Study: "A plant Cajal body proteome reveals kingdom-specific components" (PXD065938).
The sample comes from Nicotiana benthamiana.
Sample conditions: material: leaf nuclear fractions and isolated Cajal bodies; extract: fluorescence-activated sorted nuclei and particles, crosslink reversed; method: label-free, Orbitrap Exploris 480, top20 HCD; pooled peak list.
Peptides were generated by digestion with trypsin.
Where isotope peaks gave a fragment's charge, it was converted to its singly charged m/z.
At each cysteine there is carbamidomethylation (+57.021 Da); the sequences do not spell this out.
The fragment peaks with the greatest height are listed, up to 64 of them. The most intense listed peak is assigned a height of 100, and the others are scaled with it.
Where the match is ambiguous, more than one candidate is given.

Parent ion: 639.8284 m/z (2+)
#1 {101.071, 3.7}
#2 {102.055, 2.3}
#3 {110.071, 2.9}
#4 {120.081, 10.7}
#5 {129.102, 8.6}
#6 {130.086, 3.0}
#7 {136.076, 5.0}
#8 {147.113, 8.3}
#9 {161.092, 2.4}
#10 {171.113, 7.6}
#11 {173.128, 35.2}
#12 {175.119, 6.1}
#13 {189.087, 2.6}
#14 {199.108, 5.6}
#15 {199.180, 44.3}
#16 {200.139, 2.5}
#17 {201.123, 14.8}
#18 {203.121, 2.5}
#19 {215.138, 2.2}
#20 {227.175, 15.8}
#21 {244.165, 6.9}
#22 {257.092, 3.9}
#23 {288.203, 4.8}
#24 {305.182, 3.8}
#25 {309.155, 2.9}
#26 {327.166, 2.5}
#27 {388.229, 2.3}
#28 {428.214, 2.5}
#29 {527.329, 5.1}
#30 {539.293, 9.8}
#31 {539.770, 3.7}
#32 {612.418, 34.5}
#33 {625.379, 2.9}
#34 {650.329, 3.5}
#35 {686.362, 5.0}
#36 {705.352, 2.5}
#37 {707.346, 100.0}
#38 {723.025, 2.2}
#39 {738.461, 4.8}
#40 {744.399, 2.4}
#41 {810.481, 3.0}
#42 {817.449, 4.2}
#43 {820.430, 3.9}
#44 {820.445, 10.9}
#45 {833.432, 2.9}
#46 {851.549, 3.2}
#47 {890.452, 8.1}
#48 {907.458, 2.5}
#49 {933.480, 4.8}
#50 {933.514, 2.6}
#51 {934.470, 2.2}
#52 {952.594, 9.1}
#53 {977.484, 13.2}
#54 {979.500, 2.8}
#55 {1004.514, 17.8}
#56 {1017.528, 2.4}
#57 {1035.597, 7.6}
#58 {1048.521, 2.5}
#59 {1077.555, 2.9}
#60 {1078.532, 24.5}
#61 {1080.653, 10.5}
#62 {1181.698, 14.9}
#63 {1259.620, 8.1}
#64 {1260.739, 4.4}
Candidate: SITSGFFPHSAK
P(correct): 99%
PTMs: none
Theoretical neutral mass: 1277.6404 Da
Error: +1.4 ppm
Intensity explained: 28%
Neutral mass: 1277.642 Da
Stretches of unproven order: S1-I2, P8-H9, S10-A11
Identified fragments: {"110.071": "imm(H)", "120.081": "imm(F)", "129.102": "y1-H2O", "130.086": "y1-NH3", "147.113": "y1", "173.128": "a2", "200.139": "y2-H2O", "201.123": "b2", "305.182": "y3", "428.214": "b5-H2O", "539.293": "y5", "539.770": "y10^2", "686.362": "y6", "833.432": "y7", "890.452": "y8", "977.484": "y9", "1078.532": "y10"}